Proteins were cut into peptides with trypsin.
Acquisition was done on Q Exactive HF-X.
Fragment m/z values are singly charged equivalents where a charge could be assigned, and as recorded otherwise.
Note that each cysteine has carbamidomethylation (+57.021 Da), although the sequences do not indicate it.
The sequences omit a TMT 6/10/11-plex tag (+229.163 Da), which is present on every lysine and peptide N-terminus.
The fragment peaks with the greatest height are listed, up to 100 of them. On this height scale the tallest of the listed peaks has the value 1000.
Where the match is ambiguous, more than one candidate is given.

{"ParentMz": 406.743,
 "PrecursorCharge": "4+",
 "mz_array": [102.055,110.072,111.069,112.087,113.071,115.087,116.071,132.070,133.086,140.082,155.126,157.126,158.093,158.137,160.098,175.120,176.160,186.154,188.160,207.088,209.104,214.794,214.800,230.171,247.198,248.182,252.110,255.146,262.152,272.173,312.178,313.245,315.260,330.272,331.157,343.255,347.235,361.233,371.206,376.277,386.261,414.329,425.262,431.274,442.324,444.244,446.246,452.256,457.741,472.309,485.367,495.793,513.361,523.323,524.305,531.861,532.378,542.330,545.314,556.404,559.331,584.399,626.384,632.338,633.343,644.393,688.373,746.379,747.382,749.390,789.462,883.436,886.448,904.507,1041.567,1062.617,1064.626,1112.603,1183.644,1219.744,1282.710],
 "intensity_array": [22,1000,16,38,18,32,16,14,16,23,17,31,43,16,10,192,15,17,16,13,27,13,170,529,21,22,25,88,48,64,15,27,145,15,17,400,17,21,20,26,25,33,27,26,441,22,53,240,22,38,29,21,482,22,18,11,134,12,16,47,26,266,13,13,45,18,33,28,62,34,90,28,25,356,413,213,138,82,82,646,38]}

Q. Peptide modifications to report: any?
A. No, nothing to report.

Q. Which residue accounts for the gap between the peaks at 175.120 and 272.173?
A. Gap of 97.053 observed, consistent with residue mass 97.053 for proline (P).

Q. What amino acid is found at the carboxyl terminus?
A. Arginine (R)

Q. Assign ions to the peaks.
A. 175.12 [y1], 272.17 [y2], 789.46 [y4], 452.26 [y5++], 371.21 [y7+++], 343.26 [b1], 442.32 [b2], 513.36 [b3], 584.40 [b4], 361.23 [b5++], 158.09 [y1-NH3], 255.15 [y2-NH3], 315.26 [a1], 414.33 [a2], 485.37 [a3], 556.40 [a4], 209.10 [int(AH)], 252.11 [int(HN)], 472.31 [int(NK)], 632.34 [int(NKC)], 110.07 [imm. H], 112.09 [imm. R-NH3], 230.17 [whole tag]

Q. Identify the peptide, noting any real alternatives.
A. IVAAHNKCPR
Conf.: 0.99

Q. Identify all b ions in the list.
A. b1, b2, b3, b4 and b5.